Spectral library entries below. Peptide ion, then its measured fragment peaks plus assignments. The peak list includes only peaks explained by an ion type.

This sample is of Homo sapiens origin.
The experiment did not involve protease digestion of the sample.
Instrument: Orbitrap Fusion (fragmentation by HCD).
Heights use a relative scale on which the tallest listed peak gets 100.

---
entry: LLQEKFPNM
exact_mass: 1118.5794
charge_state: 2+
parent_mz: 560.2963
mz: [84.045,84.081,86.097,101.071,102.055,104.053,120.081,199.182,227.177,361.157,447.216,494.751,533.276,551.301,551.791,636.323,759.443,765.367,893.428,989.490]
abundance: [11.6,18.4,100.0,13.5,5.7,6.3,56.7,18.4,10.1,8.5,12.6,8.0,4.2,7.0,4.9,4.3,4.9,7.6,11.0,10.8]
label: ["Imm-E-H2O","Imm-K-NH3","Imm-L/I","Imm-Q","Imm-E","Imm-M","Imm-F","a2","b2","y3","y7^2","y8-H2O^2","int QEKF","precursor-H2O^2","precursor-NH3^2","y5","b6","y6","y7","y8-NH3"]
Reliability: highly likely

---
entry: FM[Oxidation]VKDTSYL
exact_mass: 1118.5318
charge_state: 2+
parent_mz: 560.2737
mz: [84.081,86.096,120.081,132.102,136.076,228.171,231.113,244.129,295.112,295.166,343.198,394.180,485.721,494.726,528.275,551.272,637.302,726.367,738.349,761.380,807.371,825.380,924.448,960.454,970.432,988.444]
abundance: [34.5,47.3,45.0,34.4,100.0,4.2,4.2,2.6,22.6,16.0,2.9,7.7,12.5,20.6,4.0,6.0,3.4,5.5,4.8,3.4,12.7,18.2,3.6,2.6,2.7,22.3]
label: ["Imm-K-NH3","Imm-L/I","Imm-F","y1","Imm-Y","int VK","b2-CH4SO","int KD","b2","y2","int VKD","b3","b8-H2O^2","b8^2","precursor-CH4SO^2","precursor-H2O^2","b5","y6","b6","b7-CH4SO","b7-H2O","b7","b8-CH4SO","a8","b8-H2O","b8"]
Reliability: almost certain